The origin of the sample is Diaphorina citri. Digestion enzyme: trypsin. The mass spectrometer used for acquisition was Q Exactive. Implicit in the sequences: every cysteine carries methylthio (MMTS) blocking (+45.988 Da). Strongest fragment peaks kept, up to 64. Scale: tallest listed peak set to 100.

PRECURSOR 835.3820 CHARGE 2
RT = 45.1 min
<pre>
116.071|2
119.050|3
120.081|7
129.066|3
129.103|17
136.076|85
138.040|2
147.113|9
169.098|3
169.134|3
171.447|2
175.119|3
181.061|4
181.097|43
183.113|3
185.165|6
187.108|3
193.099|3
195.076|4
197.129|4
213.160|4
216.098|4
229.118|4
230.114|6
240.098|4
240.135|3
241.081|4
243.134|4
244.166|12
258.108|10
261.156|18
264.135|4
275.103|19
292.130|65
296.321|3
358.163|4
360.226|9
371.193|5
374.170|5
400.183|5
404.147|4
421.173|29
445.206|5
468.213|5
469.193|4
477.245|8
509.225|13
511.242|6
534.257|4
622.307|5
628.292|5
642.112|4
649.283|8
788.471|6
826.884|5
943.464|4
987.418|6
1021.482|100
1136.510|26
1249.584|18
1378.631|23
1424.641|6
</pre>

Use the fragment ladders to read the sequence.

In neutral form, the 2+ precursor at m/z 835.3820 has a mass of 1668.749 Da.

y series, C-terminal end first, starting from the mass of water plus a proton (19.018):
y1 147.113: +128.095 = K
y ion 261.156: +114.043 = a mass that would fit N, or G + G
y ion 360.226: +99.070 = V
y ion 509.225: +148.999 = C(+45.99)
y ion 622.307: +113.082 = L/I
y ion 1021.482: +399.175 = a gap that this step does not resolve
y ion 1136.510: +115.028 = D
y ion 1249.584: +113.074 = L/I
y ion 1378.631: +129.047 = E
MH+ exceeds the last y ion by 291.13, corresponding to possibly Q + Y (order not shown)

b fragments, read from the N-terminus, starting with one proton (1.007):
b2 292.130: +291.123 = possibly Q + Y (order not shown)
b3 421.173: +129.043 = E
b4 534.257: +113.084 = L/I
b5 649.283: +115.026 = D

What the steps support is <gap 291.123>ELD<gap 399.175>LCV<gap 114.043>K; they leave the rest open. L is written for L/I.

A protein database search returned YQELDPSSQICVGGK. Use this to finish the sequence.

YQ accounts for the 291.123 gap (calc. 291.122).
PSSQ accounts for the 399.175 gap (calc. 399.175).
GG accounts for the 114.043 gap (calc. 114.043).
The whole peptide comes to 1668.749 Da, against 1668.749 measured.

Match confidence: confident
Peak assignments:
mz,ion
147.11,y1+
261.16,y3+
360.23,y4+
509.23,y5+
622.31,y6+
1021.48,y10+
511.24,y10++
1136.51,y11+
1249.58,y12+
1378.63,y13+
292.13,b2+
421.17,b3+
534.26,b4+
649.28,b5+
129.10,y1-H2O+
187.11,y2-NH3+
275.10,b2-NH3+
404.15,b3-NH3+
264.14,a2+
216.10,int. SQ
229.12,int. LD
230.11,int. QE-CO
240.10,int. QE-H2O
243.13,int. EL
258.11,int. QE
358.16,int. ELD
371.19,int. QEL
400.18,int. PSSQ
136.08,Y immonium